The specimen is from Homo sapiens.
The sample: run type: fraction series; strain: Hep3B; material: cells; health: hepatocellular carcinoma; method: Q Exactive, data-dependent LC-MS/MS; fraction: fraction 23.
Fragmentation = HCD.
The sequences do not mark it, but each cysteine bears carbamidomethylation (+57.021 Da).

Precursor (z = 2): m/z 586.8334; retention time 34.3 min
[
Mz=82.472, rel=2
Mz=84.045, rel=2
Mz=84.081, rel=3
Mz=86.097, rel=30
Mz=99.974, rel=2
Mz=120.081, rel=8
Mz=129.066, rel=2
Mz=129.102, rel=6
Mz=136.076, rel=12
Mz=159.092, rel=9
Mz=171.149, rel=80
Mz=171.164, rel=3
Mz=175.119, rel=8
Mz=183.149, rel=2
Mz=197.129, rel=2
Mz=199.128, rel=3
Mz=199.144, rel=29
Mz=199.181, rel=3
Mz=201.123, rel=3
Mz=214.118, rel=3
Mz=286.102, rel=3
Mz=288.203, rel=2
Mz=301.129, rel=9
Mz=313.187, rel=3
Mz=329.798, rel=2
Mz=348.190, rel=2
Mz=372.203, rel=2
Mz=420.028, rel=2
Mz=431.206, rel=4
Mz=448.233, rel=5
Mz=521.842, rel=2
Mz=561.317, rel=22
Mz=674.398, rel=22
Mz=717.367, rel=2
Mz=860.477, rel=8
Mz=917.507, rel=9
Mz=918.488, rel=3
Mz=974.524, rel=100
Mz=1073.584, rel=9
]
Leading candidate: VVGGWLLCLR, probability 99%
Mods: only the fixed ones
Mass error: -1.1 ppm
Explained intensity: 83%
Bonds covered: 9 of 9
Source protein: Dynein axonemal assembly factor 5 (DNAAF5, Q86Y56)
Observed mass: 1171.652 Da
Marked peaks: 86.097 (immonium L/I); 159.092 (immonium W); 171.149 (a2); 175.119 (y1); 199.144 (b2); 214.118 (internal-VGG); 288.203 (y2); 301.129 (internal-GGW); 313.187 (b4); 431.206 (y3-17); 448.233 (y3); 561.317 (y4); 674.398 (y5); 860.477 (y6); 917.507 (y7); 974.524 (y8); 1073.584 (y9)